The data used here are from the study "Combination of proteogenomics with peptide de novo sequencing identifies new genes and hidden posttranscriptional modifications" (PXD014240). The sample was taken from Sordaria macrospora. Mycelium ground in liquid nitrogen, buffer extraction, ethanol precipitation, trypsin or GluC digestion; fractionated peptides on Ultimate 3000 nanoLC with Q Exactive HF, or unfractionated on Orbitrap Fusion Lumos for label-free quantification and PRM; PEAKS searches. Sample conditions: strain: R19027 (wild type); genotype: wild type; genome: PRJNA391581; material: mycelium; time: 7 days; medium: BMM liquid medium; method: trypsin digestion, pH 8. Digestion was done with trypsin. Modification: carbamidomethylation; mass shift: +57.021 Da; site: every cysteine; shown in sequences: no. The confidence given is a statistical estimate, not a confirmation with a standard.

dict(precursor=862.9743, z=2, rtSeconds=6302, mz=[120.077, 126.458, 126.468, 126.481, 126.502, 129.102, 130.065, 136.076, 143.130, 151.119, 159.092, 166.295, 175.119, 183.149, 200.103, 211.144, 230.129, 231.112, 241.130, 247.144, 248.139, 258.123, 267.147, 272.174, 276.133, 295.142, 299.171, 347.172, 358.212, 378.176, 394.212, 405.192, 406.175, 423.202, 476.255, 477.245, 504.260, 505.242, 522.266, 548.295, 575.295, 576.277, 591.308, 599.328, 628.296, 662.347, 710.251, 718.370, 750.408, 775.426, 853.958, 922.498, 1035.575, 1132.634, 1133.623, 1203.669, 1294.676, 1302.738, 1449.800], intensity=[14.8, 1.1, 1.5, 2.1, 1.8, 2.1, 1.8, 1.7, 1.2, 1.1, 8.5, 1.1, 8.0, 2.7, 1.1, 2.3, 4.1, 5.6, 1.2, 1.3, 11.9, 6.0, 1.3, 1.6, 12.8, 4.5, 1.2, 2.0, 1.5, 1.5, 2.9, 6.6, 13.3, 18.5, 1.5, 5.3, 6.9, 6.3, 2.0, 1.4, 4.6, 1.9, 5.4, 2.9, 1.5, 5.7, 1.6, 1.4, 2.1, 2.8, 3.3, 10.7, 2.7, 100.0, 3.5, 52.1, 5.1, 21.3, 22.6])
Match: QFFVAPLFLASTLDR (prob. 99%)
PTMs: none | Error: +2.5 ppm | Share of listed intensity explained: 80% | From protein: Uncharacterized protein (SMACR_12071, A0A8S8ZY69) | Residues: 345-359 | Species: Sordaria macrospora | Observed mass: 1723.934 Da | Termini: one end was not made by the enzyme
Peak annotations: y1 175.12; int PL-CO 183.15; int PL 211.14; int FV 247.14; a2 248.14; b2-H2O 258.12; int FF-CO 267.15; b2 276.13; int FF 295.14; int PLF 358.21; int FFV 394.21; b3-H2O 405.19; b3-NH3 406.18; b3 423.20; b4-H2O 504.26; b4-NH3 505.24; b4 522.27; b5-H2O 575.30; b5-NH3 576.28; y5 591.31; y6 662.35; y7 775.43; precursor-H2O^2 853.96; y8 922.50; y9 1035.58; y10 1132.63; y11 1203.67; y12 1302.74; y13 1449.80